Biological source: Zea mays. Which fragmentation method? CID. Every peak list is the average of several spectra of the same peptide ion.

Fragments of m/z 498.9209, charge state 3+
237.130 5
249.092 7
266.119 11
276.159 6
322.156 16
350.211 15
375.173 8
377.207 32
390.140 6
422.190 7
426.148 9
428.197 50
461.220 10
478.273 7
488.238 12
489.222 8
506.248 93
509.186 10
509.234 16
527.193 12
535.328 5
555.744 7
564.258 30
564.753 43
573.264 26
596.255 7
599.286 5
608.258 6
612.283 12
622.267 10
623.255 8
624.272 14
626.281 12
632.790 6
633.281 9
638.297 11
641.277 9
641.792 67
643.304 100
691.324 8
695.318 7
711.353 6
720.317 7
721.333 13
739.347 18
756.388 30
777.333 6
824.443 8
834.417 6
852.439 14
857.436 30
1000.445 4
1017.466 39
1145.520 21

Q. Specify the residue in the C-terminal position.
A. Arginine, R.

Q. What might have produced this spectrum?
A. LVHQC(cam)TLHETTR (confidence 99%)

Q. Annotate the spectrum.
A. y5+ (643.304) | y4+ (506.248) | y10++ (641.792) | y10+++ (428.197) | y9-NH3++ (564.753) | y8+ (1017.466) | y3+ (377.207) | y6+ (756.388) | y7+ (857.436) | y9-H2O++ (564.258) | y9++ (573.264) | y9+ (1145.520) | b6+ (739.347) | y5++ (322.156) | y8++ (509.234) | b3+ (350.211) | b6-H2O+ (721.333) | int(HQC(cam)T) (527.193) | y4-H2O+ (488.238) | y5-NH3+ (626.281) | int(HQ) (266.119) | b5+ (638.297) | y11+++ (461.220) | y10-NH3++ (633.281) | int(HQC(cam)) (426.148) | y4-NH3+ (489.222) | y11++ (691.324) | b4+ (478.273) | y2+ (276.159) | a6+ (711.353) | b7-H2O+ (834.417) | y10-H2O++ (632.790) | int(QC(cam)T) (390.140) | int(VH) (237.130) | y8-NH3+ (1000.445)